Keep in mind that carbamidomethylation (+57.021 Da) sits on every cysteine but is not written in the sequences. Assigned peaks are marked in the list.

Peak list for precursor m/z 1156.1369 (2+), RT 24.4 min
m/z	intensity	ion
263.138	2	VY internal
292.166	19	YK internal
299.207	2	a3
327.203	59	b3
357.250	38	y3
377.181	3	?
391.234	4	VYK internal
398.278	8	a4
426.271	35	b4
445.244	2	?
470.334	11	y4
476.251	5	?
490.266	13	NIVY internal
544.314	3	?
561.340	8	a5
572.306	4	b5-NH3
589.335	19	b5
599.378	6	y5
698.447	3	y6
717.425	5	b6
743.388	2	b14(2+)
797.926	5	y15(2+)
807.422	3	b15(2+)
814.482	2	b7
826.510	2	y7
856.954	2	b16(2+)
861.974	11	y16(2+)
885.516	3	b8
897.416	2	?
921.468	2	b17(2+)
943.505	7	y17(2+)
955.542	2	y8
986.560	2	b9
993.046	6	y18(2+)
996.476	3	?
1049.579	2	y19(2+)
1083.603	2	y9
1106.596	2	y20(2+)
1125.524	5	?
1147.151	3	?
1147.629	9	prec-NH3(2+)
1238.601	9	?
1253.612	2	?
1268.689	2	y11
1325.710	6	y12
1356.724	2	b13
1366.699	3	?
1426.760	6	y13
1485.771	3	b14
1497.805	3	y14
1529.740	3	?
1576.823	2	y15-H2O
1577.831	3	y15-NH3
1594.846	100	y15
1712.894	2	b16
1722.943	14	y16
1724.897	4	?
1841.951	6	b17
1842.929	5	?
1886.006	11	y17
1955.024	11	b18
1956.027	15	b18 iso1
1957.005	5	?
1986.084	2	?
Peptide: VNIVYKPATGNAQEQVELPLK (0.99)
Calculated mass: 2310.2583 Da; Share of listed intensity explained: 89%; Bond coverage: 17 of 20; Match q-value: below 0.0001; Protein's organism: Myxococcus xanthus; Measured neutral mass: 2310.259 Da

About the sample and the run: The sample was obtained from Myxococcus xanthus. Experimental condition: material: cells; treatment: biotin 100 µM and cephalexin 35 µg/ml; time: 4 h; medium: 1% CTT liquid medium; extract: streptavidin enrichment of biotinylated proteins, on-bead tryptic digest. Digestion was done with trypsin. The peptide ions were fragmented by HCD; the mass spectrometer was Orbitrap Exploris 480.